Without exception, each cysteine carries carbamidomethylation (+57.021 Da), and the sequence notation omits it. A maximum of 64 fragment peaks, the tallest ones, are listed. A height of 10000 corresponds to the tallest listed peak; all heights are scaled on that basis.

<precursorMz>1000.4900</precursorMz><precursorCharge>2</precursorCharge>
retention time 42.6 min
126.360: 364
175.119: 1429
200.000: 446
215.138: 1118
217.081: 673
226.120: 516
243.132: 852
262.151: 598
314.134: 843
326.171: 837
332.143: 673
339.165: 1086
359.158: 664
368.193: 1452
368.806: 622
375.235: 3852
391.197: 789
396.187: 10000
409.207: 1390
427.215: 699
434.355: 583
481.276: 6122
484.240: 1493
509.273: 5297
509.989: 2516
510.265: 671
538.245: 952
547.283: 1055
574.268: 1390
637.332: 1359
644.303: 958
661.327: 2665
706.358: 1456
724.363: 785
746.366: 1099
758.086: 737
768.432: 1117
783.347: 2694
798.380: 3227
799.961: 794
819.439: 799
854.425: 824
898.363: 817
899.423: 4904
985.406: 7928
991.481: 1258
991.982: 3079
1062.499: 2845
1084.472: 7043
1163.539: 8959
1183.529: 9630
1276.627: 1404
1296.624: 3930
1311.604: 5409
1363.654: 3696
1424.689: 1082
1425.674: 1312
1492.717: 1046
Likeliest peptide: [Gln->pyro-Glu]-QIGGGIQSITYTHNGDISR (prob. 0.90)
Elemental formula: C85H134N26O30
Precursor mass error: -5.2 ppm
Explained intensity: 54%
From protein: DNA-directed RNA polymerase, mitochondrial (POLRMT, O00411)
Residues: 1090-1108
Taxon: Homo sapiens
Observed mass: 1998.965 Da
Stretches of unproven order: Q1-G4, G15-D16
Labelled peaks: 396.187 -> b5 | 1163.539 -> y10 | 481.276 -> a6 | 509.273 -> b6 | 899.423 -> y8 | 375.235 -> y3 | 1363.654 -> y12 | 798.380 -> y7 | 991.982 -> p-NH3²⁺ | 1062.499 -> y9 | 661.327 -> y6 | 706.358 -> b8-H2O | 368.193 -> a5 | 175.119 -> y1 | 1276.627 -> y11 | 637.332 -> b7 | 991.481 -> p-H2O²⁺ | 215.138 -> IT internal | 746.366 -> y13²⁺ | 339.165 -> b4 | 547.283 -> y5 | 1492.717 -> b15-H2O | 644.303 -> y6-NH3 | 819.439 -> b9-H2O | 724.363 -> b8 | 262.151 -> y2

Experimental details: Sample from Homo sapiens. The peptides result from digestion with trypsin. Ions fragmented via HCD.